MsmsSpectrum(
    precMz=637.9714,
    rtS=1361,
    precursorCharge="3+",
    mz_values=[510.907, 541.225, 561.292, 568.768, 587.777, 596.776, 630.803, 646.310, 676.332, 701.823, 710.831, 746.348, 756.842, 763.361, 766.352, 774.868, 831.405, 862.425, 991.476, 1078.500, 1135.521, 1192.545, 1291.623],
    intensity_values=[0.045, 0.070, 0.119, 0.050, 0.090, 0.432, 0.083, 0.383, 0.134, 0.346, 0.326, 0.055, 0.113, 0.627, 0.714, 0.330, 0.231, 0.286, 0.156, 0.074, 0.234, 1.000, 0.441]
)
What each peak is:
  561.292 y4
  676.332 y5
  763.361 y6
  862.425 y7
  991.476 y8
  1078.500 y9
  1135.521 y10
  1192.545 y11
  596.776 y11++
  1291.623 y12
  646.310 y12++
  710.831 y13++
  774.868 y14++
  831.405 y15++
  587.777 y11-H2O++
  701.823 y13-H2O++
  766.352 y14-NH3++
Proposed peptides:
- SYIQEVGGSEVSDEERK (secure, 99%)
Formula: C79H126N22O33; Error: +3.5 ppm; Bond coverage: 12 of 16; Neutral mass: 1910.892 Da; Residues whose order the peaks leave open: S1-Y2, E14-K17

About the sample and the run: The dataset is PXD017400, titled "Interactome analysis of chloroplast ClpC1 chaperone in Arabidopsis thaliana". The sample derives from Arabidopsis thaliana. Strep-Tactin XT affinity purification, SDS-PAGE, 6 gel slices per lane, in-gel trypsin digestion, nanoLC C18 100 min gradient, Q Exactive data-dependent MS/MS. Sample conditions: material: rosette leaf, StrepTactin affinity eluate. Digested with trypsin. Spectra from Q Exactive.